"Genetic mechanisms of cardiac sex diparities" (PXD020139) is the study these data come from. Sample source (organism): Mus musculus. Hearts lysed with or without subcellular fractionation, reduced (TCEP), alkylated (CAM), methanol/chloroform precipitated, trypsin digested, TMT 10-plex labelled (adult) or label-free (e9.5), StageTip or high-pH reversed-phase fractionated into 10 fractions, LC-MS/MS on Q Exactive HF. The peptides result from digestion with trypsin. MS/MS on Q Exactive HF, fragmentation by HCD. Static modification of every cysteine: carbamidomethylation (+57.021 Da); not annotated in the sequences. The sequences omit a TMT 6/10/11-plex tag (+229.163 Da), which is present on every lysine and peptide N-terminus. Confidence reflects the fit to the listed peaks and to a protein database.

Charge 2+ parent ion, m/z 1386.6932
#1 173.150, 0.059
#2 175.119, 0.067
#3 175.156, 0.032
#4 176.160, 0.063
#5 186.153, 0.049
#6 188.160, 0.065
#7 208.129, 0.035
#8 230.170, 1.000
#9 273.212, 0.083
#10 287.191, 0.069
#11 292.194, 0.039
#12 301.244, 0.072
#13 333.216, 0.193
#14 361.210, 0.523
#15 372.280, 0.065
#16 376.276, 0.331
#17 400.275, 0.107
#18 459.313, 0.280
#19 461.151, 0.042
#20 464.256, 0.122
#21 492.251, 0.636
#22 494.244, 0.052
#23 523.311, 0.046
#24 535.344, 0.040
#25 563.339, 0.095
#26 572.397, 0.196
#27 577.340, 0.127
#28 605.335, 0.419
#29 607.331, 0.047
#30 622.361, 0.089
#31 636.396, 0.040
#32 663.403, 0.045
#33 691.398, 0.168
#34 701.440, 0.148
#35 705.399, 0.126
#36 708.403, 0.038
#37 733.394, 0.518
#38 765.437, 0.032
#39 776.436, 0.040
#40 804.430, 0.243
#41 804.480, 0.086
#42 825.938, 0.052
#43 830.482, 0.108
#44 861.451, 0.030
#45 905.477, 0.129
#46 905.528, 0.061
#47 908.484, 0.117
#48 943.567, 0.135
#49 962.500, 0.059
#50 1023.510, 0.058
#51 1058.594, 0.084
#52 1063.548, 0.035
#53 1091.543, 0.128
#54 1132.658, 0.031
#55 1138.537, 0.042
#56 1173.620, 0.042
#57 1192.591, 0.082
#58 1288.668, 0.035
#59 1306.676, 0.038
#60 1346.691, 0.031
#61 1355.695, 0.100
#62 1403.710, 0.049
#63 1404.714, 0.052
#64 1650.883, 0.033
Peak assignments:
ion	m/z
y1	376.276
y2	523.311
y3	636.396
y4	765.437
b1	361.210
b2	492.251
b3	605.335
b4	733.394
b5	804.430
b6	905.477
b7	962.500
b8	1091.543
b9	1192.591
y2-CH4SO	459.313
y3-CH4SO	572.397
y4-CH4SO	701.440
y5-CH4SO	830.482
y6-CH4SO	943.567
y7-CH4SO	1058.594
y8-CH4SO	1173.620
y10-CH4SO	1403.710
a1	333.216
a2	464.256
a3	577.340
a4	705.399
a5	776.436
a8	1063.548
TEDD internal	461.151
cleaved tag	230.170
y10-CH4SO 13C	1404.714
Possible peptides: {"MMLQATGETITEDDIEELM[+15.9949]K": "almost certain, 99%"}
Chemical formula: C111[13C]8H200N24[15N]2O42S3
Calculated monoisotopic mass: 2771.3685 Da
Precursor mass error: +1.2 ppm
Share of listed intensity explained: 74%
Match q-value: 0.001
From protein: Troponin C, slow skeletal and cardiac muscles (Tnnc1, P19123)
Taxon: Mus musculus